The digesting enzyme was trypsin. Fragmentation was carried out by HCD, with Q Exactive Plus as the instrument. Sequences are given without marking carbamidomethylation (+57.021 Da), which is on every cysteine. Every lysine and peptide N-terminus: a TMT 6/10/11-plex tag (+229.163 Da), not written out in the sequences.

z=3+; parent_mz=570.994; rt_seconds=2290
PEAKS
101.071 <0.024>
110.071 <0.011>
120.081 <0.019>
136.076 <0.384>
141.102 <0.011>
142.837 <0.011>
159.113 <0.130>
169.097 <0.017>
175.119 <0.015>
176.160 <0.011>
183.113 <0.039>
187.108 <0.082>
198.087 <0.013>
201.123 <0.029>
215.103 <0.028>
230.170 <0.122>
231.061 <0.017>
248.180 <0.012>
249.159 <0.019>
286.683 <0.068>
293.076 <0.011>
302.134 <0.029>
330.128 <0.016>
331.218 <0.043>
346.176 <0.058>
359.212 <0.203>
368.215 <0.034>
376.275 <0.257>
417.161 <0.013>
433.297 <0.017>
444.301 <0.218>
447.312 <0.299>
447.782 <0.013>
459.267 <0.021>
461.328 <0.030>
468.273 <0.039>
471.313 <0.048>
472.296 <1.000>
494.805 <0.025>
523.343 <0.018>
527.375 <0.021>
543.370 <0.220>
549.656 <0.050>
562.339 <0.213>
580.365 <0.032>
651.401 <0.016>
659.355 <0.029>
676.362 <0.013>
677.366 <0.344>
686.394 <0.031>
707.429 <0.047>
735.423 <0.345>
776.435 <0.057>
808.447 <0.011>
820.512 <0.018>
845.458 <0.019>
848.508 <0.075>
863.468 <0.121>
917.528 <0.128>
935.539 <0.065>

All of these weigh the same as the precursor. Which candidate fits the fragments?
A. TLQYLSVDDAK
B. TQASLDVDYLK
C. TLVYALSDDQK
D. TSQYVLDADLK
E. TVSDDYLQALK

A (TLQYLSVDDAK). Matched b and y fragment ions: 11 for A, 3 for B, 4 for C, 3 for D and 2 for E.

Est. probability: 0.99
Ion assignments: y1 = 376.275 | y2 = 447.312 | y3 = 562.339 | y4 = 677.366 | y5 = 776.435 | y6 = 863.468 | b1 = 331.218 | b2 = 444.301 | b4 = 735.423 | b5 = 848.508 | b6 = 935.539 | y4-H2O = 659.355 | y6-H2O = 845.458 | b6-H2O = 917.528 | a4 = 707.429 | a5 = 820.512 | int. SV-CO = 159.113 | int. SV-H2O = 169.097 | int. LS-H2O = 183.113 | int. SV = 187.108 | int. LS = 201.123 | int. VD = 215.103 | int. DD = 231.061 | int. SVD = 302.134 | int. VDD = 330.128 | int. SVDD = 417.161 | imm(Q) = 101.071 | imm(Y) = 136.076 | cleaved tag = 230.170